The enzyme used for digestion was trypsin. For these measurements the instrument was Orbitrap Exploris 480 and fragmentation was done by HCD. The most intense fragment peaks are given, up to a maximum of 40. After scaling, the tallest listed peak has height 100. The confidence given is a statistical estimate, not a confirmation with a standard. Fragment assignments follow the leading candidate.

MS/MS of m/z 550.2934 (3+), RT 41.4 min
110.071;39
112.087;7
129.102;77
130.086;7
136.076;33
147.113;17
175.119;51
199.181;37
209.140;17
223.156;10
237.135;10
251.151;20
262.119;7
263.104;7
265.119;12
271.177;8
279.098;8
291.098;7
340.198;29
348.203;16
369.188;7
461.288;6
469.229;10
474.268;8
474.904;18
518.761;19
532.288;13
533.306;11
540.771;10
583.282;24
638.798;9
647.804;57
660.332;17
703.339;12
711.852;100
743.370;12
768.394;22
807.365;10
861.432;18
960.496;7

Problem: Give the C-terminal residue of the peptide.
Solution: Arginine (R).

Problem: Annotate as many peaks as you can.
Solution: y1 +R (175.119), y5 2+ (369.188), y8 2+ +GIE (518.761), y9 2+ +E (583.282), y10 2+ +E (647.804), y11 2+ +K (711.852), y11 3+ (474.904), y12 2+ +I (768.394), y10-H2O 2+ (638.798), y11-NH3 2+ (703.339), a2 (199.181), Imm-R-NH3 (112.087), Imm-Y (136.076)

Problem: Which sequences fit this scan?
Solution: IIKEEGIENRYER
Confidence: near certain, 99%